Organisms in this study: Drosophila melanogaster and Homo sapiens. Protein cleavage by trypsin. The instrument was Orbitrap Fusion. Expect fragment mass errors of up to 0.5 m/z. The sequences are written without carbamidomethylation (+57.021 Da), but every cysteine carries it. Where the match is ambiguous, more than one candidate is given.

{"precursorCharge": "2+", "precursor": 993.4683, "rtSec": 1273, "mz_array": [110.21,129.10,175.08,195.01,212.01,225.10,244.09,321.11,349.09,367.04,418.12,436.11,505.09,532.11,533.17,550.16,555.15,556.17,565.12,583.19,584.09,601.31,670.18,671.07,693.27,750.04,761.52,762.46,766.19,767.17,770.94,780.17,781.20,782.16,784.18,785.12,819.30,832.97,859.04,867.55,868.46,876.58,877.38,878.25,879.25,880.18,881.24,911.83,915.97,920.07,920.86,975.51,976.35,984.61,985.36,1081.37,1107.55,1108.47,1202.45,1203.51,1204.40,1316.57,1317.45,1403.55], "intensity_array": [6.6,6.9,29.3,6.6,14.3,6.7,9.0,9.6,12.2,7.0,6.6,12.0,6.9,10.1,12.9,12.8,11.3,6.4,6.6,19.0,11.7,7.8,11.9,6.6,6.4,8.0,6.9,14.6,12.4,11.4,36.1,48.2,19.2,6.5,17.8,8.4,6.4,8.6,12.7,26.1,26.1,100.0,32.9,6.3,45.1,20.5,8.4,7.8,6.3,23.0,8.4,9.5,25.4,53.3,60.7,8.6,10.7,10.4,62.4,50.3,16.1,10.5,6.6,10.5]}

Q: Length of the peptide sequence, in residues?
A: 17 residues long.

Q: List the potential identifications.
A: FSPNHSNPIIVSCGWDR
Match confidence: 0.99

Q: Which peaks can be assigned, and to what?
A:
175.08	y1
533.17	y4
693.27	y5
780.17	y6
879.25	y7
1202.45	y10
1316.57	y11
1403.55	y12
770.94	y13 2+
876.58	y15 2+
920.07	y16 2+
583.19	b5
670.18	b6
784.18	b7
1107.55	b10
867.55	y15-H2O 2+
565.12	b5-H2O
766.19	b7-H2O
976.35	b9-H2O
418.12	a4
555.15	a5
984.61	prec-H2O 2+
985.36	prec-NH3 2+
671.07	b6 13C
781.20	y6 13C
785.12	b7 13C
880.18	y7 13C
1203.51	y10 13C
1317.45	y11 13C